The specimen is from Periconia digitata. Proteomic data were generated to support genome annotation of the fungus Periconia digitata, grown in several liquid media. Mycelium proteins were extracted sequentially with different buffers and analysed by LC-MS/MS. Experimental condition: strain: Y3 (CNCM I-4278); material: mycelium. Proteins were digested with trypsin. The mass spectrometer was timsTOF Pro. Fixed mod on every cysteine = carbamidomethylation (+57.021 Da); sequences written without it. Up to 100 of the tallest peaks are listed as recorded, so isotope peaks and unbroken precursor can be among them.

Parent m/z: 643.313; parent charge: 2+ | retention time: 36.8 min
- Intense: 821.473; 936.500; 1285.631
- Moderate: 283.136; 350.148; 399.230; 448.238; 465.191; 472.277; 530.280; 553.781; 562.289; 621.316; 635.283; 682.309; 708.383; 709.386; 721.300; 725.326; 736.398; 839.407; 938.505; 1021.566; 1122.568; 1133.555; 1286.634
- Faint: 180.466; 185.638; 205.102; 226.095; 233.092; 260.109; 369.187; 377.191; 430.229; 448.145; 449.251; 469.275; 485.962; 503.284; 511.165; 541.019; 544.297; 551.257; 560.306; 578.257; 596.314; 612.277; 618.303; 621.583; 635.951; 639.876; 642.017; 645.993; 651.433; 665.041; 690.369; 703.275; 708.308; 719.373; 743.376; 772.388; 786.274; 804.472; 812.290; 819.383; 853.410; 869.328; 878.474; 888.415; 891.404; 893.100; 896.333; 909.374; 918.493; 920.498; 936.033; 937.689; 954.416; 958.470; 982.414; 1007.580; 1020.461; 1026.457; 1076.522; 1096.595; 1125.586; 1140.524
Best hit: YWDIFIETAK
Match confidence: 0.90
PTMs: none
Matched intensity: 46%
Backbone bonds with an ion: 6 of 9
Residues the ladder does not order: E7-K10
Annotation: b2 at 350.148; y4-H2O at 430.229; y4 at 448.238; internal IFIE at 503.284; y5-NH3 at 544.297; b4 at 578.257; y6 at 708.383; y6 isotope at 709.386; b5 at 725.326; y7 at 821.473; y8-H2O at 918.493; y8 at 936.500; y9 at 1122.568; precursor at 1285.631; precursor isotope at 1286.634